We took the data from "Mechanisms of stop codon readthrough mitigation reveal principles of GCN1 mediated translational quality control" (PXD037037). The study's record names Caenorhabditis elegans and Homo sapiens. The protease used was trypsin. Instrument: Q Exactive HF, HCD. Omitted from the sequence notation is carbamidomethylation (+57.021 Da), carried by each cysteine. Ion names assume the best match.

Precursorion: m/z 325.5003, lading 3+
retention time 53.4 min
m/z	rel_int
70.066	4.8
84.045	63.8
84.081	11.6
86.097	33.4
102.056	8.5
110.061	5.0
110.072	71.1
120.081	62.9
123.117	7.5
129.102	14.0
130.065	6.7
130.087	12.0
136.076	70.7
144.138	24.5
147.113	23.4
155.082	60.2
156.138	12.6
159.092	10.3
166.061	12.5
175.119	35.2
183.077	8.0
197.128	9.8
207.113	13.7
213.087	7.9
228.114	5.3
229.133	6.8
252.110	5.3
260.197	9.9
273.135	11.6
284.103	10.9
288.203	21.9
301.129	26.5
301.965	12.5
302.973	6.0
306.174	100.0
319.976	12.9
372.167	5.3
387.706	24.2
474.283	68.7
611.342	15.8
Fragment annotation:
175.119: y_1 +R
288.203: y_2 +L
474.283: y_3 +W
611.342: y_4 +H
306.174: y_4++
387.706: y_5++ +Y
229.133: y_3-NH3++
183.077: b_2-H2O
102.056: a_1
273.135: YH-CO internal
301.129: YH internal
372.167: AYH internal
84.045: E-H2O immonium
86.097: L/I immonium
110.072: H immonium
136.076: Y immonium
159.092: W immonium
Proposed sequence: EAYHWLR
How sure: 0.99
Other contenders: none close
Molecular formula: C46H63N13O11; Calculated mass: 973.4770 Da; Error: +2.1 ppm; Species: Caenorhabditis elegans; Order taken from the database: E1-A2